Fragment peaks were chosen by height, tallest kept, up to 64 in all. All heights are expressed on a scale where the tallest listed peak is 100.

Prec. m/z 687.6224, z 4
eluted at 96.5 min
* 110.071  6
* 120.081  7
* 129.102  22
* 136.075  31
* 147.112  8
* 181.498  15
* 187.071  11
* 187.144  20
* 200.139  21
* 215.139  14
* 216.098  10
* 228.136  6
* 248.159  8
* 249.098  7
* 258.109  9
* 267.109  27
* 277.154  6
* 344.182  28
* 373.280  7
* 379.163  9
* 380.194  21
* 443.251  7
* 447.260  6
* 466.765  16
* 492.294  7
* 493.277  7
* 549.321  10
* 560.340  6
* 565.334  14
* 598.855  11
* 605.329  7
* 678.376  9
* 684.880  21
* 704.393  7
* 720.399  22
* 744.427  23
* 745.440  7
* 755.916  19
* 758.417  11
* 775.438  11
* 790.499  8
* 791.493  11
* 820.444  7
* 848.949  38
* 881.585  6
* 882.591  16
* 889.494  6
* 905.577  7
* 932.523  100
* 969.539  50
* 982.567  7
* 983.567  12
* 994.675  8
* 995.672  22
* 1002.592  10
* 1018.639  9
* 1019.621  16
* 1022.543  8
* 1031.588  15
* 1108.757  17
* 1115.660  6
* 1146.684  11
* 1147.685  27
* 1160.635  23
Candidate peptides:
* NTYLLVAYLGEAAGDVKPQPSLAQTK	0.99
Mods: none; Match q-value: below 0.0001; Taxon: Toxoplasma gondii; Residues whose order the peaks leave open: N1-T2, Y8-L9, G14-D15, P18-Q19, P20-S21, A23-Q24
Annotated peaks:
* 110.071  6 none
* 120.081  7 none
* 129.102  22 y(1)-18
* 136.075  31 immonium Y
* 147.112  8 y(1)
* 181.498  15 none
* 187.071  11 none
* 187.144  20 none
* 200.139  21 none
* 215.139  14 none
* 216.098  10 b(2)
* 228.136  6 none
* 248.159  8 y(2)
* 249.098  7 none
* 258.109  9 internal-GEA
* 267.109  27 none
* 277.154  6 none
* 344.182  28 none
* 373.280  7 none
* 379.163  9 b(3)
* 380.194  21 none
* 443.251  7 none
* 447.260  6 y(4)
* 466.765  16 none
* 492.294  7 none
* 493.277  7 none
* 549.321  10 y(10)(2+)
* 560.340  6 y(5)
* 565.334  14 none
* 598.855  11 y(11)(2+)
* 605.329  7 b(5)
* 678.376  9 none
* 684.880  21 y(13)(2+)
* 704.393  7 b(6)
* 720.399  22 y(14)(2+)
* 744.427  23 y(7)
* 745.440  7 none
* 755.916  19 y(15)(2+)
* 758.417  11 b(7)-17
* 775.438  11 b(7)
* 790.499  8 none
* 791.493  11 none
* 820.444  7 y(16)(2+)
* 848.949  38 y(17)(2+)
* 881.585  6 none
* 882.591  16 none
* 889.494  6 none
* 905.577  7 none
* 932.523  100 none
* 969.539  50 y(9)
* 982.567  7 none
* 983.567  12 none
* 994.675  8 none
* 995.672  22 none
* 1002.592  10 none
* 1018.639  9 none
* 1019.621  16 none
* 1022.543  8 y(20)(2+)
* 1031.588  15 none
* 1108.757  17 none
* 1115.660  6 none
* 1146.684  11 none
* 1147.685  27 none
* 1160.635  23 none

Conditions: Sample organism: Toxoplasma gondii ME49. Sample conditions: strain: ME49; extract: in-gel tryptic digest. The proteins had been digested by trypsin. Recorded on Orbitrap Eclipse.